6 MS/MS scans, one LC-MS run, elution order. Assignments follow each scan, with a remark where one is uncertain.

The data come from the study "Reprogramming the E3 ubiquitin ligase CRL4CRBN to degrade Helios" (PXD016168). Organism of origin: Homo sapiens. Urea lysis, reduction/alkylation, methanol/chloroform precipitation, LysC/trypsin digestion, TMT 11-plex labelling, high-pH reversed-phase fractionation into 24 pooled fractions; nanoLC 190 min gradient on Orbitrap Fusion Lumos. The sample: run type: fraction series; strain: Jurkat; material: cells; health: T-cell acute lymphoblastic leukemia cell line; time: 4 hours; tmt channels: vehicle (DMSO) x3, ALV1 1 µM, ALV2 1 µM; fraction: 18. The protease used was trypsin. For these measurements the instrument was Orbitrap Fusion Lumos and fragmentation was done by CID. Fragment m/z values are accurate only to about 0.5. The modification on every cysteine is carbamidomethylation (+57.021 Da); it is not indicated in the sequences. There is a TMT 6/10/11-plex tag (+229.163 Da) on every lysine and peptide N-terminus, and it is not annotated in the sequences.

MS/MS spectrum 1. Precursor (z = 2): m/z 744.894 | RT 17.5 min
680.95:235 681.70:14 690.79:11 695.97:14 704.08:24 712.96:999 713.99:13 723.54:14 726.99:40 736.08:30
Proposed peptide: M(ox)SSM(ox)TSVQK
Confidence: 60%
Observed mass: 1487.773 Da
Identified fragments: 736.08 prec-H2O++

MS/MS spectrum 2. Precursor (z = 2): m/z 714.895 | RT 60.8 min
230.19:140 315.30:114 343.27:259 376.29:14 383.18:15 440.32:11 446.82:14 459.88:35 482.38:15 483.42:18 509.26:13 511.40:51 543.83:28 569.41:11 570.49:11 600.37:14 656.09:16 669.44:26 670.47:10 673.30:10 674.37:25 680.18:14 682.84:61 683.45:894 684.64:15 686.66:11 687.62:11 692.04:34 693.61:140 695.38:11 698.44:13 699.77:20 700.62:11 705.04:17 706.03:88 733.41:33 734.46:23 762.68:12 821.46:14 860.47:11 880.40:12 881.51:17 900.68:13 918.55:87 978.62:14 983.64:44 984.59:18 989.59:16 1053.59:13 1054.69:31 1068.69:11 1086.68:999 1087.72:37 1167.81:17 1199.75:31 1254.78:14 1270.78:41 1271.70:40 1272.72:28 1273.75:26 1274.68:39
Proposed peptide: LPAPSQCALSR
Confidence: 99%
Protein: Constitutive coactivator of PPAR-gamma-like protein 2 (FAM120C, Q9NX05)
Protein positions: 1050-1060
Protein's organism: Homo sapiens
Observed mass: 1427.775 Da
Stretches of unproven order: P2-A3, P4-C7, L9-R11
Identified fragments: 315.30 a1; 343.27 b1; 459.88 y8++; 511.40 b3; 543.83 y10++; 706.03 prec-H2O++; 918.55 y8; 983.64 b7; 984.59 b7 isotope; 1054.69 b8; 1086.68 y10; 1087.72 y10 isotope

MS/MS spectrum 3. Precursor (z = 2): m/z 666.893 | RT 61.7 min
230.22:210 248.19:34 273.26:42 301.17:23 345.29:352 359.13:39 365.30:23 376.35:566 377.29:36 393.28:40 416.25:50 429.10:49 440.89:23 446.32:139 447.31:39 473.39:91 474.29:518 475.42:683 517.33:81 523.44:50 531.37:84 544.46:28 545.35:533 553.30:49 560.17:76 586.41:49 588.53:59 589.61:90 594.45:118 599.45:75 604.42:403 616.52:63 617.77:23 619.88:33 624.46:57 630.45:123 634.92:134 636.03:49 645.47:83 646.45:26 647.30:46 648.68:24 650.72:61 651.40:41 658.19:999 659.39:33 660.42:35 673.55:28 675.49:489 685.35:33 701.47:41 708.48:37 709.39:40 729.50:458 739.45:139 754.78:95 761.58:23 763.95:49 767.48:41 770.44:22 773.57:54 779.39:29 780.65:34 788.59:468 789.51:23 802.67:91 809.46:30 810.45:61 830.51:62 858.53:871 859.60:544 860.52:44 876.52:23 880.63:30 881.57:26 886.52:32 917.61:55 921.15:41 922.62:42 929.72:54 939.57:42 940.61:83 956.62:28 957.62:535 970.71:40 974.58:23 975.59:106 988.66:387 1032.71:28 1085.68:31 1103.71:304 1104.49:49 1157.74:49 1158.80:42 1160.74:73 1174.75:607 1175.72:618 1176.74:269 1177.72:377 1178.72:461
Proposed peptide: DEALAEVK
Confidence: 99%
Observed mass: 1331.771 Da
Stretches of unproven order: none
Identified fragments: 345.29 b1; 376.35 y1; 377.29 y1 isotope; 446.32 a2; 474.29 b2; 475.42 y2; 517.33 a3; 545.35 b3; 586.41 y3-H2O; 604.42 y3; 630.45 a4; 658.19 prec-H2O++; 675.49 y4; 701.47 a5; 729.50 b5; 788.59 y5; 789.51 y5 isotope; 830.51 a6; 858.53 b6; 859.60 y6; 860.52 y6 isotope; 939.57 b7-H2O; 957.62 b7; 970.71 y7-H2O; 988.66 y7

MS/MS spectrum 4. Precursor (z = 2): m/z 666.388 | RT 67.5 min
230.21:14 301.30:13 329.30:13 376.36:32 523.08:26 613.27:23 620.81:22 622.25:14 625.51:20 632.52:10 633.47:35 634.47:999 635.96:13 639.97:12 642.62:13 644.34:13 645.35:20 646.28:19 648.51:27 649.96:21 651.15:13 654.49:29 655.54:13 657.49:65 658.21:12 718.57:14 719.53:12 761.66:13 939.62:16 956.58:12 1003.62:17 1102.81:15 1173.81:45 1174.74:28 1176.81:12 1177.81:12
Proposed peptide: VAAM(ox)GALQGLR
Confidence: 60%
Observed mass: 1330.761 Da
Identified fragments: none

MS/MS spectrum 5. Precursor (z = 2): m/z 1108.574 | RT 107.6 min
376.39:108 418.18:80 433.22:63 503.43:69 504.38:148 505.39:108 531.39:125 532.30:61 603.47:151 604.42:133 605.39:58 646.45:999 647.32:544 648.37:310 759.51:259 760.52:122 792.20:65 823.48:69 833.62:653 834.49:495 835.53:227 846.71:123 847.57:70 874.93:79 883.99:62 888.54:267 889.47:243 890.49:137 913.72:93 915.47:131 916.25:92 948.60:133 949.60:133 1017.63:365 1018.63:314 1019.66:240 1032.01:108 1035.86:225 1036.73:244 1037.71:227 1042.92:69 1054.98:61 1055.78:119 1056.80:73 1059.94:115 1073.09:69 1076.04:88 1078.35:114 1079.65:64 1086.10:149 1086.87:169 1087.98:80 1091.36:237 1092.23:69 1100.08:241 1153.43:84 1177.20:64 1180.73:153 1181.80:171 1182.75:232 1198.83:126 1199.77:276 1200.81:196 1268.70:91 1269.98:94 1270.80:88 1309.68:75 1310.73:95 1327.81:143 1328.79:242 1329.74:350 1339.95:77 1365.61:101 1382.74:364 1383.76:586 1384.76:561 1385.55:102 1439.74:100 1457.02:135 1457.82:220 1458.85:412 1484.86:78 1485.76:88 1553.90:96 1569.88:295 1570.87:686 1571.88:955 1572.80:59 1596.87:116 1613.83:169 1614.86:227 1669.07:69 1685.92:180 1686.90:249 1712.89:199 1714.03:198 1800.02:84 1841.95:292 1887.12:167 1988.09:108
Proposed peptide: TSLDIEEYSDTEVQK as its M+1 isotope
Confidence: 90%
Observed mass: 2215.133 Da (M+1 peak)
Stretches of unproven order: T1-L3, Y8-S9, T11-E12
Identified fragments: 376.39 y1; 503.43 a3; 504.38 y2; 531.39 b3; 603.47 y3; 646.45 b4; 647.32 b4 isotope; 759.51 b5; 760.52 b5 isotope; 833.62 y5; 888.54 b6; 948.60 y6; 1017.63 b7; 1180.73 b8 or y8-H2O; 1198.83 y8; 1309.68 y9-H2O; 1310.73 y9-NH3; 1327.81 y9; 1382.74 b10; 1439.74 y10-NH3; 1569.88 y11

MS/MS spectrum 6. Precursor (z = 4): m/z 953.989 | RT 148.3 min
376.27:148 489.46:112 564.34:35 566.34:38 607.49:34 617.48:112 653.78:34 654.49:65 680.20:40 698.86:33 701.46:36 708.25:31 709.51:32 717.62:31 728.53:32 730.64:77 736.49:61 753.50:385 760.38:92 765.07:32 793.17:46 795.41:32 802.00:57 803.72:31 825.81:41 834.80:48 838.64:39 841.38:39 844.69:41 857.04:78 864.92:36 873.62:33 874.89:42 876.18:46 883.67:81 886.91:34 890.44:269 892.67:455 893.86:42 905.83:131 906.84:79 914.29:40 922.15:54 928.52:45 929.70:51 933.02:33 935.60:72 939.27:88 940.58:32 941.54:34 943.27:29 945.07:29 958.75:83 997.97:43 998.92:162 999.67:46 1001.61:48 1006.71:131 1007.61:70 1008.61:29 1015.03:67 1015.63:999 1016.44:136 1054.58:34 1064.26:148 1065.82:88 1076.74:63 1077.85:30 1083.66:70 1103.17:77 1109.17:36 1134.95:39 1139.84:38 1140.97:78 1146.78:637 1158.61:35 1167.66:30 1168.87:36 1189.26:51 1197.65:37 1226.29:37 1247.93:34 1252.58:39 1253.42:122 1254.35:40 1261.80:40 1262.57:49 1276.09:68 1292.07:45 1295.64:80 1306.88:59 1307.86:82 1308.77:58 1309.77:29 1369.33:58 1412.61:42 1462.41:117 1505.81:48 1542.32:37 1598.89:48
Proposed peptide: KNDFYSYEPPSENPPPETGESVCLQLK
Confidence: 99%
Protein: Programmed cell death protein 2 (PDCD2, Q16342)
Protein positions: 103-129
Protein's organism: Homo sapiens
Observed mass: 3811.927 Da
Stretches of unproven order: K1-N2, D3-E8, P9-E12, P15-T18, G19-E20, S21-V22
Identified fragments: 376.27 y1; 489.46 y2; 617.48 y3; 701.46 b2; 730.64 y4; 753.50 b8++; 883.67 y14-H2O++; 890.44 y5; 892.67 y14++; 958.75 b12++; 1006.71 b13-H2O++; 1015.63 b13++; 1064.26 b14++; 1076.74 y7; 1077.85 y7 isotope; 1262.57 y9; 1369.33 b20++; 1462.41 b22++; 1505.81 b8; 1542.32 b23++; 1598.89 b24++